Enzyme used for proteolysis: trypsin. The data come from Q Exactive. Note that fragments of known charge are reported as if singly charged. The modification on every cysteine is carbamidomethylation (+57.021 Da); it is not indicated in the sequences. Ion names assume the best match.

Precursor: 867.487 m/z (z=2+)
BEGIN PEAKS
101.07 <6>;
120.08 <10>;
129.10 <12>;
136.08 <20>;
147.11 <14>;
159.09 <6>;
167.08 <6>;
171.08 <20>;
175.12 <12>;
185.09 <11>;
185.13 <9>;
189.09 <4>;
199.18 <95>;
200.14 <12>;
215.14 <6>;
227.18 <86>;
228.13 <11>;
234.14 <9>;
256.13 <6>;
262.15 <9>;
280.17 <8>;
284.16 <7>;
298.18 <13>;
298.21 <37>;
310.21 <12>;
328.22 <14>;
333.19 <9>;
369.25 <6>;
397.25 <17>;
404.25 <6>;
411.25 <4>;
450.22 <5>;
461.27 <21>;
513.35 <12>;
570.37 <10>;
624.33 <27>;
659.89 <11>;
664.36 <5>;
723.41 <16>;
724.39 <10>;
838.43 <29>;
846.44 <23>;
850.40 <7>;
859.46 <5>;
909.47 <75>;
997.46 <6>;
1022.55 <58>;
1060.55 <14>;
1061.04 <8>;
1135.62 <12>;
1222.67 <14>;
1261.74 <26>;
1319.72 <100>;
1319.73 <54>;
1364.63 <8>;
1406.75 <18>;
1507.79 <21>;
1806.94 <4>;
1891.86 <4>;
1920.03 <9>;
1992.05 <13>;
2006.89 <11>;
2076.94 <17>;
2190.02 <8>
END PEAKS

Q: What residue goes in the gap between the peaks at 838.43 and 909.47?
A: Measured gap 71.04 versus residue mass 71.04: a match to alanine (A).

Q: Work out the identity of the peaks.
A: 147.11 y1 +K, 234.14 y2 +S, 404.25 y4 +GL, 461.27 y5 +G, 624.33 y6 +Y, 723.41 y7 +V, 838.43 y8 +D, 909.47 y9 +A, 1022.55 y10 +L, 1135.62 y11 +L, 1222.67 y12 +S, 1319.72 y13 +P, 1406.75 y14 +S, 1507.79 y15 +T, 227.18 b2 +LL, 328.22 b3 +T, 129.10 y1-18, 310.21 b3-18, 397.25 b4-18, 199.18 a2, 167.08 int SP-18, 171.08 int TS-18, 185.09 int SP, 185.13 int LA, 189.09 int TS, 215.14 int LT, 228.13 int GGL, 280.17 int PSL-18, 298.18 int PSL, 298.21 int LLA, 136.08 immonium Y

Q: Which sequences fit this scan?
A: LLTSPSLLADVYGGLSK
ID confidence: 0.99

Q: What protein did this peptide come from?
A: Choline/ethanolamine kinase, putative (Tb05.28F8.30, Q57W59), residues 261 to 277.

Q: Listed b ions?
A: b2 and b3.

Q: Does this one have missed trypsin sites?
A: None.

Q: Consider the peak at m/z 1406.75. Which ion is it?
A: At m/z 1406.75 the ion is y14, which denotes the last 14 residues (SPSLLADVYGGLSK), charge 1+.